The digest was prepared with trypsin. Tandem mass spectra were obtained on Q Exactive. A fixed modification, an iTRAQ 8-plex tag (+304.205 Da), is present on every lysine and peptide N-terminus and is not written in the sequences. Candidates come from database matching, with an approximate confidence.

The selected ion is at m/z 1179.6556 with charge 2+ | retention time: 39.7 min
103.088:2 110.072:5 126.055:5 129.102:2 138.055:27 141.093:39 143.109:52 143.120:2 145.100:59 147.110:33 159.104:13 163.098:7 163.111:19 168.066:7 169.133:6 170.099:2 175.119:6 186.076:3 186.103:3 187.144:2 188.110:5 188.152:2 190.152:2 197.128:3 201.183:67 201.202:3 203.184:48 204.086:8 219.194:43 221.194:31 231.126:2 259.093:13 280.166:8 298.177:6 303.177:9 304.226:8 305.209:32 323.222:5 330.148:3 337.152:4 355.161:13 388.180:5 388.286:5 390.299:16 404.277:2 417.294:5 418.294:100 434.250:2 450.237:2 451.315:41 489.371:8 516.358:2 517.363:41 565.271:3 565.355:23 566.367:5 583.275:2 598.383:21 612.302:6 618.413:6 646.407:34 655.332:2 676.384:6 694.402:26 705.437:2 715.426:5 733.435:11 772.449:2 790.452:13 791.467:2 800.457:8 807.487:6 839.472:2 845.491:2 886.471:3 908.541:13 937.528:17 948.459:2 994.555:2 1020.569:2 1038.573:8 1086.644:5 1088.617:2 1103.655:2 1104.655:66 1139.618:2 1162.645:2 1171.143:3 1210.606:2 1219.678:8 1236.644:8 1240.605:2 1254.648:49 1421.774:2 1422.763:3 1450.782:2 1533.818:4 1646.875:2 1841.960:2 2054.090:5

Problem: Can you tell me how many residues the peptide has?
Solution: Number of residues: 16.

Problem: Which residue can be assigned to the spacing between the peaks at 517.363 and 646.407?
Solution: Subtraction gives 129.044, which matches the residue mass of glutamate (E) (129.043).

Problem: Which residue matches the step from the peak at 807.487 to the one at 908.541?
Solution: With a residue mass of 101.048, threonine (T) matches the gap of 101.054.

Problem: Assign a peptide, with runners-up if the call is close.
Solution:
1) LVESGFTTDPVTIENK (99%)

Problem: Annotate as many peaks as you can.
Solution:
* 418.294 = b(1)
* 1104.655 = y(7)
* 1254.648 = b(9)
* 517.363 = b(2)
* 451.315 = y(1)
* 646.407 = b(3)
* 305.209 = whole tag
* 694.402 = y(3)
* 565.355 = y(2)
* 937.528 = b(6)
* 390.299 = a(1)
* 790.452 = b(5)
* 908.541 = y(5)
* 733.435 = b(4)
* 1038.573 = b(7)
* 1236.644 = b(9)-H2O
* 489.371 = a(2)
* 280.166 = internal-PVT-H2O
* 1219.678 = y(8)
* 169.133 = internal-PV-CO
* 298.177 = internal-PVT
* 807.487 = y(4)
* 618.413 = a(3)
* 676.384 = y(3)-H2O
* 1086.644 = y(7)-H2O
* 715.426 = b(4)-H2O
* 1533.818 = b(12)-H2O
* 197.128 = internal-PV
* 1171.143 = p-NH3^2+
* 1139.618 = b(8)
* 1450.782 = b(11)
* 1421.774 = y(10)
* 772.449 = b(5)-H2O
* 1841.960 = y(14)
* 1020.569 = b(7)-H2O
* 1646.875 = b(13)-H2O
* 705.437 = a(4)

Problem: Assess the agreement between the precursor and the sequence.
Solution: Calc. m/z 1179.6543, error +1.1 ppm.

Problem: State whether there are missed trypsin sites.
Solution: No site was missed.

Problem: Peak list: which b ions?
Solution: b1, b2, b3, b4, b5, b6, b7, b8, b9 and b11.